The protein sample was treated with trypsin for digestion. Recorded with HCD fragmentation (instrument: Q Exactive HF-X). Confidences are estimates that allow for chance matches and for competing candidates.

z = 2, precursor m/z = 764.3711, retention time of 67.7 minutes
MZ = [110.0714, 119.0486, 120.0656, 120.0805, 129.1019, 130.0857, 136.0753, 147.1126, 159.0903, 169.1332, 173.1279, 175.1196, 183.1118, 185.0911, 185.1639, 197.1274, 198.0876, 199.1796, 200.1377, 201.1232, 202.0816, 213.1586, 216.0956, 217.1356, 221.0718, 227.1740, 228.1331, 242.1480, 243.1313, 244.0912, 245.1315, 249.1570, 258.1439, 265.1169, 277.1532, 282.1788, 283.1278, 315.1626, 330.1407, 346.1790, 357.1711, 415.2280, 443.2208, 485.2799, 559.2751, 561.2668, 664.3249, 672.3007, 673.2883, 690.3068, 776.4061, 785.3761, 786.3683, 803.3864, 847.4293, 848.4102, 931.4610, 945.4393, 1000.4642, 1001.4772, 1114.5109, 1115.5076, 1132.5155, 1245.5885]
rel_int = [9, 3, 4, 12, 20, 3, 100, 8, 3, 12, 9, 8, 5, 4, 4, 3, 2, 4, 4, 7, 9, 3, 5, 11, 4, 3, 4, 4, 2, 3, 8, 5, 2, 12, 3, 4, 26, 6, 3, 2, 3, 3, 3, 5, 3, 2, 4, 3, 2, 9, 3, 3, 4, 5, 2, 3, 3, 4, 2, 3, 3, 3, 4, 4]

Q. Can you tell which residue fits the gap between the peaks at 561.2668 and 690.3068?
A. With a residue mass of 129.0426, glutamate (E) matches the gap of 129.0400.

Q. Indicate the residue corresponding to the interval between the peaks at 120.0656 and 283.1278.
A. The two peaks differ by 163.0622; this matches tyrosine (Y), residue mass 163.0633.

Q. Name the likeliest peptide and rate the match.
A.
- LMTTNEIQSNIYT [0.99]

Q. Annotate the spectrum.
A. 120.0656 -> y1 | 136.0753 -> imm Y | 198.0876 -> internal TN-18 | 200.1377 -> internal NI-28 | 202.0816 -> internal SN | 216.0956 -> internal TN | 217.1356 -> a2 | 228.1331 -> internal NI | 242.1480 -> internal IQ | 243.1313 -> internal EI | 244.0912 -> internal NE | 245.1315 -> b2 | 249.1570 -> internal IY-28 | 265.1169 -> y2-18 | 277.1532 -> internal IY | 283.1278 -> y2 | 315.1626 -> internal SNI | 330.1407 -> internal QSN | 346.1790 -> b3 | 443.2208 -> internal IQSN | 561.2668 -> b5 | 672.3007 -> b6-18 | 673.2883 -> b6-17 | 690.3068 -> b6 | 785.3761 -> b7-18 | 786.3683 -> b7-17 | 803.3864 -> b7 | 931.4610 -> b8 | 1000.4642 -> b9-18 | 1001.4772 -> b9-17 | 1114.5109 -> b10-18 | 1115.5076 -> b10-17 | 1132.5155 -> b10

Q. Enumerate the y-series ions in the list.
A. y1 and y2.

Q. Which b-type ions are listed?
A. b2, b3, b5, b6, b7, b8 and b10.

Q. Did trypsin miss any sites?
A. There are none.